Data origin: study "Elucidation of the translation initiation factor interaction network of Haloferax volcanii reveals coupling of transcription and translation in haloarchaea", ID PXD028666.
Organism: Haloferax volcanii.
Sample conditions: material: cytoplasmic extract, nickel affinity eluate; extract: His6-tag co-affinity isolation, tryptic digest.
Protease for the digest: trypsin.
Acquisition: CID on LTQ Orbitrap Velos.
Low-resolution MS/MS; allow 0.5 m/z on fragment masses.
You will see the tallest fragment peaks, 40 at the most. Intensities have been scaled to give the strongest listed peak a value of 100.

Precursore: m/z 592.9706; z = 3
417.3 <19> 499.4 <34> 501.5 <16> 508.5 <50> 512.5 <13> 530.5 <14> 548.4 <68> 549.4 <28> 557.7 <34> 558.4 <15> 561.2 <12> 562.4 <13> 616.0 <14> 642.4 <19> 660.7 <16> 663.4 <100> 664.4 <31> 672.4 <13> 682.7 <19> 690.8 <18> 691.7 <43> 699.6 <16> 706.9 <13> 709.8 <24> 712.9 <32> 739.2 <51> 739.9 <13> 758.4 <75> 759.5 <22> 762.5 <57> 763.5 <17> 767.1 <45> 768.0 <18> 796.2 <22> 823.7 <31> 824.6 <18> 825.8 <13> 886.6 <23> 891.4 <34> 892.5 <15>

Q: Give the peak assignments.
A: 417.3 (y3 +LER), 548.4 (y4 +M), 663.4 (y5 +D), 762.5 (y6 +V), 891.4 (y7 +E), 767.1 (y12^2), 823.7 (y13^2 +I), 758.4 (b6), 886.6 (b7 +K), 508.5 (b8^2 +E), 557.7 (b9^2 +V), 549.4 (y4+i), 664.4 (y5+i), 759.5 (b6+i), 763.5 (y6+i), 892.5 (y7+i)

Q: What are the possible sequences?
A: MIDRLEKEVDMLER
Match confidence: confident
Competing matches: n/a

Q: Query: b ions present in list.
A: b6, b7, b8 and b9.

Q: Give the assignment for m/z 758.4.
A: The peak at m/z 758.4 is b6: the first 6 residues (MIDRLE), charge 1+.

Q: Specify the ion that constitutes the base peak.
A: The ion y5 accounts for m/z 663.4: the last 5 residues (DMLER), charge 1+.

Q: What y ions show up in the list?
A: y3, y4, y5, y6, y7, y12 and y13.